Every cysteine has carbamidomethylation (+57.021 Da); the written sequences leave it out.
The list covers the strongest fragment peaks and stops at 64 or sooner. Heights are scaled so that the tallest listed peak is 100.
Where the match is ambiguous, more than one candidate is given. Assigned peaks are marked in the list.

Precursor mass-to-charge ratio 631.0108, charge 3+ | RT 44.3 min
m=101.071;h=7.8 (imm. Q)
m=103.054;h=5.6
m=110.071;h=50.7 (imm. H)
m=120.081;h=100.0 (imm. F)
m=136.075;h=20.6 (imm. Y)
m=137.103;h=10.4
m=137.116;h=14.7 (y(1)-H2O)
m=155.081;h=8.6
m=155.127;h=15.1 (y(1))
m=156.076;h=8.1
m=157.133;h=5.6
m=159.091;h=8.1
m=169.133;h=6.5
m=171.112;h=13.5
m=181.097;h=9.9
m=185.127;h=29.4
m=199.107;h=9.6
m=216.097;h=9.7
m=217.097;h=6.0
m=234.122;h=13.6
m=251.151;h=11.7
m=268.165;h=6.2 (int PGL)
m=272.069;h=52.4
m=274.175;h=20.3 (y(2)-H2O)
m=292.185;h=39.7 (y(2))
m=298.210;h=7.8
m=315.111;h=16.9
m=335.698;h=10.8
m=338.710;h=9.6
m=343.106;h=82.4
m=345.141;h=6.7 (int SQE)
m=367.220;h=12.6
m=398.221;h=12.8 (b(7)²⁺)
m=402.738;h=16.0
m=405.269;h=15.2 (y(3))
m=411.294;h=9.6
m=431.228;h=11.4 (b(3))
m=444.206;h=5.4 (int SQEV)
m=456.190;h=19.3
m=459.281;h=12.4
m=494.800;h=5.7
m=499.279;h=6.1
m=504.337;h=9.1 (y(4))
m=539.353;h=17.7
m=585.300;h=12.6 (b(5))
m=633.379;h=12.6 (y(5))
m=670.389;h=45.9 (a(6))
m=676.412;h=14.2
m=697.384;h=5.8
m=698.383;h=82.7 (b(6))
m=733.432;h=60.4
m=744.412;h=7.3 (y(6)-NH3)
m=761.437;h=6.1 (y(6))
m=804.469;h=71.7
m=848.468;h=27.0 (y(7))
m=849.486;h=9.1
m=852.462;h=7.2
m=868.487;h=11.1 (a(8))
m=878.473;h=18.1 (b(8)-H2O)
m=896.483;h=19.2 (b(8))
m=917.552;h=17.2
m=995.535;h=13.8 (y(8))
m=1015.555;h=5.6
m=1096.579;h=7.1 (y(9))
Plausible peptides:
- YTR[Label:13C(6)15N(4)]PGLPTFSQEVLHK[Label:13C(6)15N(2)] (99%)
Formula: C74[13C]12H133N17[15N]6O24
Mass error: -0.7 ppm
Share of listed intensity explained: 49%
Bonds covered: 12 of 15
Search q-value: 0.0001
Taxon: Homo sapiens
Measured neutral mass: 1890.011 Da

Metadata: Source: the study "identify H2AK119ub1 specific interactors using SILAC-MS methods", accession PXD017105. The sample comes from Homo sapiens. The study seeks nuclear proteins that bind specifically to nucleosomes carrying H2A lysine 119 monoubiquitination. Immobilised unmodified H2A or H2AK119ub1 mononucleosomes were incubated with SILAC light or heavy 293T nuclear extracts, and the pull-downs were combined and analysed in forward and label-swapped reverse experiments, each in duplicate. Recorded for this sample: strain: HEK293T; material: nuclear extract pull-down; extract: mononucleosome pull-down, in-gel digest; bait: H2AK119ub1 mononucleosome and unmodified H2A mononucleosome mixed. For digestion, trypsin was used. Peptides were fragmented with HCD and the spectra were recorded on Q Exactive.